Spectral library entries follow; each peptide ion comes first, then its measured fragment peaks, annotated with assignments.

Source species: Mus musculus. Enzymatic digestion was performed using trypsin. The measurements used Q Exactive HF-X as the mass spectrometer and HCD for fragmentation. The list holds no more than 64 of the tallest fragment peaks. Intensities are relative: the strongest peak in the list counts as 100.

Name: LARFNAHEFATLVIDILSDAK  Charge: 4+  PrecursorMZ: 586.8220
173.1281 12
185.1646 3
198.1231 3
200.1393 2 y2-H2O
201.1225 12 y2-NH3
203.0656 3 internal SD
216.1339 3
218.1494 15 y2
229.1176 8 internal ID
248.1590 3
274.1018 3 internal SDA
302.8090 5
315.1659 2 y3-H2O
316.1504 5 y3-NH3
328.1850 2 b6-H2O^2
333.1761 5 y3
342.2018 4 internal IDI
391.7243 4
405.7218 5 b7^2
420.2073 20 y4
456.2458 3
470.2428 20 b8^2
515.2841 2 y5-H2O
529.7784 4
533.2915 29 y5
543.7765 16 b9^2
570.2908 2 b10-H2O^2
579.2943 28 b10^2
606.8120 2
607.8079 7
611.8058 3
615.2946 2
615.8205 2
620.8127 100 b11-H2O^2
629.8189 35 b11^2
646.3741 16 y6
650.3473 2
663.3528 4
671.2945 3
672.3627 6
673.3779 6 b6
674.3698 2
677.3552 23 b12-H2O^2
686.3622 15 b12^2
711.1033 2
711.4275 2
735.8938 11 b13^2
743.3975 2 y7-H2O
761.4021 41 y7
762.6790 3
763.4028 4
767.4891 3
810.4316 7 b7
849.9502 8 b15^2
874.4844 18 y8
880.5662 4
881.5561 2
906.1976 5
906.5176 6
915.4213 3
939.4809 6 b8
973.5708 4
993.6414 3
994.6637 2
Estimated probability: 0.99

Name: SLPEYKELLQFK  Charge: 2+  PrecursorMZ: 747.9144
110.0715 25
120.0810 39 imm F
129.0659 5
129.1023 100 y1-H2O
130.0860 9 y1-NH3
136.0756 28 imm Y
147.1131 17 y1
173.1132 4
173.1285 32 a2
175.1188 6
183.1490 7
186.1239 8
187.1079 6
199.1067 8
200.1029 6
200.1384 6
201.1226 8 b2
209.0920 8
215.1390 13
217.1335 7
226.1186 14
227.1016 14
229.0942 6
243.1386 4
245.1272 7
251.1491 6
283.1422 5
283.1768 8
294.1811 12 y2
301.1868 6
302.8100 10
303.1767 17
390.1657 5 internal PEY
410.1797 5
412.2191 5
527.2407 11
531.2791 5
535.3209 6 y4
581.2282 5
641.2888 4
647.8553 60 y10^2
651.8625 5
668.8786 19
669.3698 11
670.3010 4
692.3861 9
713.3572 4
734.9333 17
752.9107 5
777.4427 6 y6
826.4048 9
850.4050 7
866.3995 5
873.4641 4
880.4175 4
883.4247 5
884.4191 5
905.5394 7 y7
927.4631 14
1001.5249 5
1036.4813 5
1068.6055 13 y8
1294.6865 10 y10
1295.7056 7
Estimated probability: 0.99